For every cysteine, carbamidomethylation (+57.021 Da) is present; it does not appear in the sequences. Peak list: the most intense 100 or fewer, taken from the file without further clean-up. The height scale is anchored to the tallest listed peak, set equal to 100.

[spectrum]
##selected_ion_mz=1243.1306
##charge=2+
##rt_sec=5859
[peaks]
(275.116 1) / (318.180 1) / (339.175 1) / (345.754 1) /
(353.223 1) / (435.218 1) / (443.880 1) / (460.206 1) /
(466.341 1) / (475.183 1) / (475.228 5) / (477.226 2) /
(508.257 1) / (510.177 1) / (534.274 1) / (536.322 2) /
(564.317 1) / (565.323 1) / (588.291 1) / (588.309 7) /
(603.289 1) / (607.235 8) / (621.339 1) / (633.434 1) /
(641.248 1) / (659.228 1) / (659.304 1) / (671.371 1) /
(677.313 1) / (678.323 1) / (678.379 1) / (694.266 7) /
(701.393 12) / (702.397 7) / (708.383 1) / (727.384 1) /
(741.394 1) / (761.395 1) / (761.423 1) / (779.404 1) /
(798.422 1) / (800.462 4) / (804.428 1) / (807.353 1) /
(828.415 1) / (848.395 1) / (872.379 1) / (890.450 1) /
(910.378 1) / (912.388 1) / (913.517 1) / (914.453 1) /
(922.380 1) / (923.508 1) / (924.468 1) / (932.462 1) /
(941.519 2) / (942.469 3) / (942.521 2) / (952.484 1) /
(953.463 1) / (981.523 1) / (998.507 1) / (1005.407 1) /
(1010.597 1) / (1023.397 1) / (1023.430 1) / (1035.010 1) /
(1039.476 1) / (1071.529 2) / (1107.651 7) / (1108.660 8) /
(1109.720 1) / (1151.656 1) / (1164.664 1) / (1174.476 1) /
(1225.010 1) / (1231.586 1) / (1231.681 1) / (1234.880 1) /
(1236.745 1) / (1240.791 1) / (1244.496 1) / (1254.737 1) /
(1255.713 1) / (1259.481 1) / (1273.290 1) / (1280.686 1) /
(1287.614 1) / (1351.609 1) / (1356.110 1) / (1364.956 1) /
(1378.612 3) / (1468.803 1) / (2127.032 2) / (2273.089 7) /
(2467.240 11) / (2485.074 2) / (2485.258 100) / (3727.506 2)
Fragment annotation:
* 475.228 = y4
* 588.309 = y5
* 701.393 = y6
* 800.462 = y7
* 1010.597 = y9
* 1107.651 = y10
* 1035.010 = y18(2+)
* 2273.089 = y20
* 564.317 = b5
* 621.339 = b6
* 779.404 = b8
* 942.469 = b9
* 1378.612 = b12
* 761.395 = b8-H2O
* 924.468 = b9-H2O
* 536.322 = a5
* 2485.258 = parent
* 633.434 = int PPLVLI
* 702.397 = y6 M+1
* 1108.660 = y10 M+1
Peptide matches:
#1 IVFGFGGTYECFPPLVLIGNER - 99%
Elemental formula: C117H173N27O31S; Precursor mass error: -1.8 ppm; Explained intensity: 66%; Bonds covered: 12 of 21; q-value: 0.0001; Neutral mass: 2484.247 Da

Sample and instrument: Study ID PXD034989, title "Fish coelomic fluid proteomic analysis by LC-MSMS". The enzyme used for digestion was trypsin. Acquisition instrument: timsTOF Pro.